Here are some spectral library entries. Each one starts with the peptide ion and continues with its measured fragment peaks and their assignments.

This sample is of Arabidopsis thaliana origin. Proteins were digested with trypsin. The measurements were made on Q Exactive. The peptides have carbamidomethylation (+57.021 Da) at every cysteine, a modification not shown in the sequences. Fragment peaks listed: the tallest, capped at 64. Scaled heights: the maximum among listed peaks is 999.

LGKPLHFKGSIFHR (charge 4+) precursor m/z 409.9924
446.9248; 328 y11+++ | 459.2496; 329 y3 | 496.2786; 124 y8++ | 508.6301; 119 y13+++ | 519.3279; 85 | 533.3209; 89 b10++ | 564.8083; 617 y9++ | 572.3242; 72 y4 | 621.3505; 191 y10++ | 623.3746; 63 |
626.3483; 93 | 659.3629; 98 y5 | 661.3734; 59 y11-NH3++ | 669.8774; 999 y11++ | 680.3919; 66 PLHFKG internal | 716.3865; 481 y6 | 844.4835; 368 y7 | 991.5505; 437 y8
Confidence: confident, 99%

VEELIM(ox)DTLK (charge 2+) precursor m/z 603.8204
358.1577; 337 b3 | 476.2726; 182 y4 | 559.3105; 137 y5-CH4SO | 623.3093; 526 y5 | 672.4005; 300 | 701.3161; 58 | 736.3971; 597 y6 | 785.4810; 251 y7-CH4SO | 791.4404; 59 | 849.4790; 403 y7 |
896.5112; 74 | 914.5208; 663 y8-CH4SO | 960.4996; 141 | 978.5211; 999 y8 | 1043.5646; 279 y9-CH4SO | 1089.5396; 139 | 1107.5660; 321 y9
Confidence: confident, 99%